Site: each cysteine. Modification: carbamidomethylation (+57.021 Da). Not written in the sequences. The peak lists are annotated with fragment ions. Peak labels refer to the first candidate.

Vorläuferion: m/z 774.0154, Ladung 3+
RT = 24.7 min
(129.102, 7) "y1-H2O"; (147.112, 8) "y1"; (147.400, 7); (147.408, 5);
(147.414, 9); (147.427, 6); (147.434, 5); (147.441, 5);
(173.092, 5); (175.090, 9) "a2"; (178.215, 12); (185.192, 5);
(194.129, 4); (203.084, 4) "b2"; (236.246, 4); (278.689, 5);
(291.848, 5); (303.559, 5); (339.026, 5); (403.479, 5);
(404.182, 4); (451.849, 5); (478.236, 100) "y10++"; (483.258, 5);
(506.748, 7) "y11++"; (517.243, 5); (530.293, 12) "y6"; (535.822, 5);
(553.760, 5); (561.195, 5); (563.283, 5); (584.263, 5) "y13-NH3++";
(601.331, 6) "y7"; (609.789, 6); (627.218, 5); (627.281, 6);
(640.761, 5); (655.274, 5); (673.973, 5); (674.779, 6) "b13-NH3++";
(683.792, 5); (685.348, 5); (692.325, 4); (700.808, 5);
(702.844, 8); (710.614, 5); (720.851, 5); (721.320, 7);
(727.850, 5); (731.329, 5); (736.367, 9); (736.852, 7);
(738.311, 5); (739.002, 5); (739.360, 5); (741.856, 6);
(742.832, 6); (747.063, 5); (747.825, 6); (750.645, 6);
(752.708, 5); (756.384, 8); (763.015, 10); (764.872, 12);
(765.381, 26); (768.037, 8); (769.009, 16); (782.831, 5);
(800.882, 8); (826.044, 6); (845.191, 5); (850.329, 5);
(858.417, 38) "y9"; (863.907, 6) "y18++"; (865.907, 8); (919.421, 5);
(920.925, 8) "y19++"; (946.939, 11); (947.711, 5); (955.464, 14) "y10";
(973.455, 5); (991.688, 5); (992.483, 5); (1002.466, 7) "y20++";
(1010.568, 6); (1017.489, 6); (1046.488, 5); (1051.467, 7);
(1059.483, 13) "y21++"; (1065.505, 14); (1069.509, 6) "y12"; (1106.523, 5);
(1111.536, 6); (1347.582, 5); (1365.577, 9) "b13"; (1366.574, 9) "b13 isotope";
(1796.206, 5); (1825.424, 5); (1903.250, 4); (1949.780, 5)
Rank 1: AMNYNAKDEVDGGPPCAPGGTAK (confidence 0.99)
Modifications: only the fixed ones
Elemental formula: C96H150N28O35S2
Precursor error: -0.7 ppm
Matched intensity: 35%
Neutral mass: 2319.024 Da
Residues whose order the peaks leave open: A1-M2, A6-D11, P15-C16, P18-A22

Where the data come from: Sample details: run type: standard. The fragmentation method was HCD. Source: synthetic peptides.